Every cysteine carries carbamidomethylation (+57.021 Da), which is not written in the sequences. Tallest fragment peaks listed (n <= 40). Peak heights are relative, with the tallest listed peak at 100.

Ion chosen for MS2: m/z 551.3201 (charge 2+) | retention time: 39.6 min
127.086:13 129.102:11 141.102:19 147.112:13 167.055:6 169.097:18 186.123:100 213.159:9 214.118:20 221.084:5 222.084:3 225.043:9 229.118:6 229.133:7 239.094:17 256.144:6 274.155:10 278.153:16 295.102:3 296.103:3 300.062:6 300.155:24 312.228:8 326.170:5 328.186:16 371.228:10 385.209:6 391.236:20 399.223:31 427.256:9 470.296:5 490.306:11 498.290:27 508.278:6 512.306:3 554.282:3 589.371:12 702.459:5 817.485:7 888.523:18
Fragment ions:
147.112: y1
278.153: y2
391.236: y3
490.306: y4
589.371: y5
702.459: y6
817.485: y7
888.523: y8
214.118: b2
129.102: y1-H2O
186.123: a2
213.159: int. IV
229.118: int. DI
300.155: int. ADI
312.228: int. IVV
328.186: int. DIV
399.223: int. VADI
427.256: int. DIVV
Hits:
1. NVADIVVIMK, very high
Modified residues: none
Chemical formula: C49H88N12O14S
Calculated monoisotopic mass: 1100.6264 Da
Precursor mass error: -0.7 ppm
Share of listed intensity explained: 64%
Backbone bonds with an ion: 8 of 9
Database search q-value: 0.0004

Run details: The protease used was trypsin. Instrument: Orbitrap Fusion.